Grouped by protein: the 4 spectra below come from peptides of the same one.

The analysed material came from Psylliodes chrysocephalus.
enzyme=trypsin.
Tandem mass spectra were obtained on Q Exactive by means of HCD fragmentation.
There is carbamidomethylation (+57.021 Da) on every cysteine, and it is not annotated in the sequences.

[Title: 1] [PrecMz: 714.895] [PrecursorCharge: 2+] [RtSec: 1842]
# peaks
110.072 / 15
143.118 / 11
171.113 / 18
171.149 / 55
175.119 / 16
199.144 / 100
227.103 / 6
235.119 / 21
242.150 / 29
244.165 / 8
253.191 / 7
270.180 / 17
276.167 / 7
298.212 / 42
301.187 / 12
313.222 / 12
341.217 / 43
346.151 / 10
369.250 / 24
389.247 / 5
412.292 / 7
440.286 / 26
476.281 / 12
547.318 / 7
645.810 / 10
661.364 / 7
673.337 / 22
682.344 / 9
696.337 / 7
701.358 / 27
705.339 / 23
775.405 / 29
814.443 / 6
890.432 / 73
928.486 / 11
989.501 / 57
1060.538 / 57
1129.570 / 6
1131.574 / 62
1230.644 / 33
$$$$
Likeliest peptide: VVVAAVDNNASLTR
P(correct): 0.99
Assignments: internal VA-CO 143.118; internal VA 171.113; a2 171.149; y1 175.119; b2 199.144; internal VAA 242.150; internal VVA 270.180; y2 276.167; b3 298.212; internal VVAA 341.217; b4 369.250; y3 389.247; a5 412.292; b5 440.286; y4 476.281; y5 547.318; y6 661.364; y7 775.405; y8 890.432; y9 989.501; y10 1060.538; y11 1131.574; y12 1230.644

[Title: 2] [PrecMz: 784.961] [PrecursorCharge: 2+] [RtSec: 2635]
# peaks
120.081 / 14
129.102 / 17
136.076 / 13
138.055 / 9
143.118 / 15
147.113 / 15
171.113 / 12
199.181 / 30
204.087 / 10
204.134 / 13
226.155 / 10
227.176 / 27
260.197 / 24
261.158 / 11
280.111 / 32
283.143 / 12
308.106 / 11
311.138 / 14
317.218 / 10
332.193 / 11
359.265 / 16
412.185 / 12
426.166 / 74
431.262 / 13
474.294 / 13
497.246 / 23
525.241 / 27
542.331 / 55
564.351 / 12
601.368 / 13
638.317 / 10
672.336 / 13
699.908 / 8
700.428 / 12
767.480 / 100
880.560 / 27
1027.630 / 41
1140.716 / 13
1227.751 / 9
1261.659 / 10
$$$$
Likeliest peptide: GLGNSLFIPKPQIGK
P(correct): 0.99
Assignments: immonium F 120.081; y1-H2O 129.102; a2 143.118; y1 147.113; b2 171.113; y2 204.134; internal PK 226.155; internal LF 261.158; y3 317.218; b5-NH3 412.185; y5 542.331; internal PKPQI 564.351; b7-NH3 672.336; y13²⁺ 699.908; y7 767.480; y8 880.560; y9 1027.630; y10 1140.716; y11 1227.751

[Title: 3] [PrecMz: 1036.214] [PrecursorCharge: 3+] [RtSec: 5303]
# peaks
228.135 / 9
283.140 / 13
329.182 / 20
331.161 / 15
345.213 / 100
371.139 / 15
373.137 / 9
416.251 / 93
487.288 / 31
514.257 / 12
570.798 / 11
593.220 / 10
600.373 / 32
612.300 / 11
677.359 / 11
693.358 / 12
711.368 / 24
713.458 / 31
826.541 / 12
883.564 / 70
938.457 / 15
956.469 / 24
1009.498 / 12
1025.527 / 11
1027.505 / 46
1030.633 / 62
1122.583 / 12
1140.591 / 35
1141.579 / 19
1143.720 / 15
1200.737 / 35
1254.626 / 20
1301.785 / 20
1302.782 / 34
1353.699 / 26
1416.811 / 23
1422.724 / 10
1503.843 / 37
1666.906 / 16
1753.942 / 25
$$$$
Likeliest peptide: AIGSPADVSSAAINVSYSDTGLFGILLAAPTK
P(correct): 0.99
Assignments: internal IN 228.135; b4 329.182; y3 345.213; y4 416.251; y5 487.288; y6 600.373; b7 612.300; b8-H2O 693.358; b8 711.368; y7 713.458; y8 826.541; y9 883.564; b11-H2O 938.457; b11 956.469; b12-H2O 1009.498; b12 1027.505; y10 1030.633; b13-H2O 1122.583; b13 1140.591; y11 1143.720; y12 1200.737; b14 1254.626; y13 1301.785; b15 1353.699; y14 1416.811; b16-H2O 1422.724; y15 1503.843; y16 1666.906; y17 1753.942

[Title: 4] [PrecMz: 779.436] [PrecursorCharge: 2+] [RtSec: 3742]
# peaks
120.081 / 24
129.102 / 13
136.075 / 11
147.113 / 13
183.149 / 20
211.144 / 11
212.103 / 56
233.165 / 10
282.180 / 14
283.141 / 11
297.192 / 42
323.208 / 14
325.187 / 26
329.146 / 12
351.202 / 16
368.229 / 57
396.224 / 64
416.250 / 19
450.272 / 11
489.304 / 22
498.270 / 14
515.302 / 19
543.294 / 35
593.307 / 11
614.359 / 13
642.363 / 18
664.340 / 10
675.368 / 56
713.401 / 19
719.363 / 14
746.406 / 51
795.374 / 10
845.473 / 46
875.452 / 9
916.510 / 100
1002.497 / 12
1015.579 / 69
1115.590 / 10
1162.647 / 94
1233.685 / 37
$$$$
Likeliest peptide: GGPLAFVAVAGEGTALK
P(correct): 0.99
Assignments: immonium F 120.081; y1-H2O 129.102; y1 147.113; internal PL-CO 183.149; internal PL 211.144; b3 212.103; internal PLA 282.180; a4 297.192; b4 325.187; a5 368.229; b5 396.224; y5 489.304; a6 515.302; b6 543.294; b7 642.363; y7 675.368; b8 713.401; y8 746.406; y9 845.473; y10 916.510; y11 1015.579; y12 1162.647; y13 1233.685

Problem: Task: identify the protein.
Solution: Cytochrome b-c1 complex subunit 2, mitochondrial (PSYICH_LOCUS1411, A0A9P0G6Y1).

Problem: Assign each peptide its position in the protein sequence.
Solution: VVVAAVDNNASLTR (43-56), GLGNSLFIPKPQIGK (180-194), GGPLAFVAVAGEGTALK (256-272), AIGSPADVSSAAINVSYSDTGLFGILLAAPTK (306-337).

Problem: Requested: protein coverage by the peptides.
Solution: 78 of 442 amino acid residues (18%).